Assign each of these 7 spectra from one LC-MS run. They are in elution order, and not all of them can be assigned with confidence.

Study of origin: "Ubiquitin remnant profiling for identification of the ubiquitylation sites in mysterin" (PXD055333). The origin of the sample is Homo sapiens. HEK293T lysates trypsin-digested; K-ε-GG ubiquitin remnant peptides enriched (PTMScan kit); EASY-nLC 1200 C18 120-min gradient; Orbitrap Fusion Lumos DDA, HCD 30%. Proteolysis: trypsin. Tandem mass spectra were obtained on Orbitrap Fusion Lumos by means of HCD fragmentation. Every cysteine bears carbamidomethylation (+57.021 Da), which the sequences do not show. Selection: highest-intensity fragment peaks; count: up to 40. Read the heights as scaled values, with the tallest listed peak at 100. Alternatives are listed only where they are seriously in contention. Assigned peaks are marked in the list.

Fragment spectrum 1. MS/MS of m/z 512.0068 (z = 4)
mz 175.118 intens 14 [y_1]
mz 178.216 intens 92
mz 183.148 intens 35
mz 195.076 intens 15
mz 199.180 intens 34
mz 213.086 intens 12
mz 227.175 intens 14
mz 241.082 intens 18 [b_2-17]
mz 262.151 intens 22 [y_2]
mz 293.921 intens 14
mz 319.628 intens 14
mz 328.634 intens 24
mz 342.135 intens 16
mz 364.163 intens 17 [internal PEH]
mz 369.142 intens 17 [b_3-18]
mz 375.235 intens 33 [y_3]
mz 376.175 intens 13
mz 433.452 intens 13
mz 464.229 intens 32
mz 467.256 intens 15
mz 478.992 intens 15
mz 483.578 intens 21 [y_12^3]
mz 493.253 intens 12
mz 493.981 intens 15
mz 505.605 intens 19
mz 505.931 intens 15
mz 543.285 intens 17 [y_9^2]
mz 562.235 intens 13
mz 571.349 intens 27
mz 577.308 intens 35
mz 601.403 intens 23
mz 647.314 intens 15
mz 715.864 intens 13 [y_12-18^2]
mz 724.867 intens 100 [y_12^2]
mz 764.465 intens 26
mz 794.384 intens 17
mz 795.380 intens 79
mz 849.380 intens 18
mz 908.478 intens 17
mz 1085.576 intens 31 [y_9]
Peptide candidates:
1. QEEPLPEHPQDGAK[+114.0429]LSR, probability 0.90
Calculated mass: 2043.9974 Da; Explained intensity: 31%; Order not shown by the fragments: Q1-L5, P6-H8, P9-K14

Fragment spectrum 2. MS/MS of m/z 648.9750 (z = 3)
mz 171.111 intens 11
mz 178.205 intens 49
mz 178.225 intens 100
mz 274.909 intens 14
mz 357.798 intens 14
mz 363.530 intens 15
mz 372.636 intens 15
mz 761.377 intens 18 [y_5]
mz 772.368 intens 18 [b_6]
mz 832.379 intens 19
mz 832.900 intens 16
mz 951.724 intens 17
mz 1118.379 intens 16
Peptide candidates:
1. LTWHAYPEDAENK[+114.0429]EK, probability 0.55
2. LTWHAYPEDAENKEK[+114.0429], probability 0.05
3. none of these, probability 0.40
The peaks do not settle the modification site.

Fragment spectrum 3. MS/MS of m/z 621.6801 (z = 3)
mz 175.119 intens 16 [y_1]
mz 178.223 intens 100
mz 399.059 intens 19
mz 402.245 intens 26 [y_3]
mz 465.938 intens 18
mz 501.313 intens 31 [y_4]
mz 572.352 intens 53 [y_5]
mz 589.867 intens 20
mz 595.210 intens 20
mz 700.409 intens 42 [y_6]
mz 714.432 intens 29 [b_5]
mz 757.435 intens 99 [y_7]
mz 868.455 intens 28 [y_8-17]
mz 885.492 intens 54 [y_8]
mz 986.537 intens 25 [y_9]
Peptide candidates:
1. KK[+114.0429]PFVYTQGQAVLNR, probability 0.80
2. K[+114.0429]KPFVYTQGQAVLNR, probability 0.20
The peaks do not settle the modification site.

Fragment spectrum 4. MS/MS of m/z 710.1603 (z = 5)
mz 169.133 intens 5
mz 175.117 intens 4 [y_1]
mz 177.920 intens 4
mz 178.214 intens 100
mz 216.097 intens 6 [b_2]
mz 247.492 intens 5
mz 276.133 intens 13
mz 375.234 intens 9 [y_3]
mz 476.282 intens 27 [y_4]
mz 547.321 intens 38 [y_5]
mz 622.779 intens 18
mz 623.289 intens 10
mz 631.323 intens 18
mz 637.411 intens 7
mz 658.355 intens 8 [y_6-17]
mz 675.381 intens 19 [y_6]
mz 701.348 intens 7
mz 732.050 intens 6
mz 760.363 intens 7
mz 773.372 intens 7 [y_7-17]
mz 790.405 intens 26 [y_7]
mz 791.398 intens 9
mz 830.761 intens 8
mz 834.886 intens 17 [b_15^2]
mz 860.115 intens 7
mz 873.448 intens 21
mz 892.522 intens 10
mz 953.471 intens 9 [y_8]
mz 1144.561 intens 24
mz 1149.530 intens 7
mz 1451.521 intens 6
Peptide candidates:
1. QSPVDIDTHTAKYDPSLK[+114.0429]PLSVSYDQATSLR, probability 0.55
2. QSPVDIDTHTAK[+114.0429]YDPSLKPLSVSYDQATSLR, probability 0.35
The peaks do not settle the modification site.

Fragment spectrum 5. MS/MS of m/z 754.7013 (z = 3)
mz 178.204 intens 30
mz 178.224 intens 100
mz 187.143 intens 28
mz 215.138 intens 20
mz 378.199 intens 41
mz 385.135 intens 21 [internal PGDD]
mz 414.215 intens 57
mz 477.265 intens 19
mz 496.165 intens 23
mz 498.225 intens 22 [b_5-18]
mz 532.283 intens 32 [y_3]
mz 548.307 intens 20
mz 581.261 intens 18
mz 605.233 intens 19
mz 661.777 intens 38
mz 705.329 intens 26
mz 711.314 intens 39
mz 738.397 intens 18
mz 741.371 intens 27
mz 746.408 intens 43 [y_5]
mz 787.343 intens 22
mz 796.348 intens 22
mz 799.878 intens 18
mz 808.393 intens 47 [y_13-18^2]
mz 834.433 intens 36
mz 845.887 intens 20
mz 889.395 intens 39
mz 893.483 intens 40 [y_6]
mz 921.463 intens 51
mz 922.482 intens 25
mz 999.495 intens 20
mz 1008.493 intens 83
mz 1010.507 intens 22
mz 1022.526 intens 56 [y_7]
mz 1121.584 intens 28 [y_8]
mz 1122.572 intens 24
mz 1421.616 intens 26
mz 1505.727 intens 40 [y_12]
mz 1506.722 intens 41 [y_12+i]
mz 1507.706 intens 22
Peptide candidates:
1. GDLETLQPGDDVEFTIK[+114.0429]DR, probability 0.90
Calculated mass: 2261.0812 Da; Explained intensity: 28%; Order not shown by the fragments: G1-Q7, P8-D11, T15-I16, K17-R19

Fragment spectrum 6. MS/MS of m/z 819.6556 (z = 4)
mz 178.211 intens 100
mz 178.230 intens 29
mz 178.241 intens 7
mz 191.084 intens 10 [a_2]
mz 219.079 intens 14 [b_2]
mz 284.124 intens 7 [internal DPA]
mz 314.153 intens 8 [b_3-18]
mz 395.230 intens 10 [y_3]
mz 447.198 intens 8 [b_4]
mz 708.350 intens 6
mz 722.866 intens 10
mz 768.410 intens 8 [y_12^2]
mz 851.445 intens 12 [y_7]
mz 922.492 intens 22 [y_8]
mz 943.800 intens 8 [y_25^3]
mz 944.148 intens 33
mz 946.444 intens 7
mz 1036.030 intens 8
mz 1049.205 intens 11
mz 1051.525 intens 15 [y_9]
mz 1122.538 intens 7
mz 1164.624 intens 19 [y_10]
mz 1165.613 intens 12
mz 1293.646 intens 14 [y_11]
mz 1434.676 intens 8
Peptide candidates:
1. MSLDPADLTHDTTGLTAK[+114.0429]ELEALDEVFTK, probability 0.90
Calculated mass: 3274.5915 Da; Explained intensity: 39%; Order not shown by the fragments: M1-S2, L3-D4, P5-A17, L23-V26, F27-K29

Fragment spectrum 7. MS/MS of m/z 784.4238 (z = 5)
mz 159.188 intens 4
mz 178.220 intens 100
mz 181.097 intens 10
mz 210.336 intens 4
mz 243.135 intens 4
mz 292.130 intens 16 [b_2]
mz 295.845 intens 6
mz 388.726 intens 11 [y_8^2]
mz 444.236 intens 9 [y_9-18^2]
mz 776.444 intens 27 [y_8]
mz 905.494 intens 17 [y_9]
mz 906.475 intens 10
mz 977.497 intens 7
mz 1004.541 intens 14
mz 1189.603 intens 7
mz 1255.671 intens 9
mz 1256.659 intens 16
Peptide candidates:
1. YQPFK[+114.0429]PLSIGGIIILKDTSEDIEELVEPVAAHGPK, probability 0.35
2. YQPFKPLSIGGIIILK[+114.0429]DTSEDIEELVEPVAAHGPK, probability 0.25
3. none of these, probability 0.40
The peaks do not settle the modification site.